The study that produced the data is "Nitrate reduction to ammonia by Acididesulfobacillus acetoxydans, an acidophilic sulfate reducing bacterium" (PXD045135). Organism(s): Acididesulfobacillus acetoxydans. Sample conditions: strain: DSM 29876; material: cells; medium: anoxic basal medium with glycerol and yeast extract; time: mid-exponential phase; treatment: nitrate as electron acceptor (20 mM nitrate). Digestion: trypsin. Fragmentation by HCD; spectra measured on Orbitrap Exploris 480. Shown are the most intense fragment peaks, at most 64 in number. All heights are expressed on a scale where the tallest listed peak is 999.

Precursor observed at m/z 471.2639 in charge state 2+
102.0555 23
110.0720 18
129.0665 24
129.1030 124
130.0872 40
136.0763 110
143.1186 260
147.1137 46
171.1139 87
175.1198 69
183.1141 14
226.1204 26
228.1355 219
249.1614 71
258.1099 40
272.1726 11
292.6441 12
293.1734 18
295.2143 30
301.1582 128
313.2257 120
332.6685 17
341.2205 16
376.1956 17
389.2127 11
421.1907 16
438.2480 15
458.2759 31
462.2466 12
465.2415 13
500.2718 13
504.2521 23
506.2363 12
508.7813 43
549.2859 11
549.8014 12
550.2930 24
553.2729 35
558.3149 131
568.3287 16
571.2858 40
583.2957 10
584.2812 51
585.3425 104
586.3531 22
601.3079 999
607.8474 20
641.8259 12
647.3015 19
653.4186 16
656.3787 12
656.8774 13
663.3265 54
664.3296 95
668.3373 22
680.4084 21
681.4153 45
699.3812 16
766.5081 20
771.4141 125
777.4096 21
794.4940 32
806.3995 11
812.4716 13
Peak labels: 175.12 is y1; 376.20 is y3; 504.25 is y4; 601.31 is y5; 301.16 is y5²⁺; 771.41 is y7; 171.11 is b2; 228.14 is b3; 341.22 is b4; 583.30 is y5-H2O; 584.28 is y5-NH3; 292.64 is y5-NH3²⁺; 143.12 is a2; 313.23 is a4; 226.12 is int(PQ)
Putative peptide: GLGIPQNSR
Estimated probability: 0.99
Elemental formula: C39H68N14O13; Error: +4.5 ppm; Cleavages seen: 6 of 8; From protein: DUF86 domain-containing protein (DEACI_1709, A0A8S0Y3Z9); Location: 63-71; Residues whose order the peaks leave open: G1-L2, N7-S8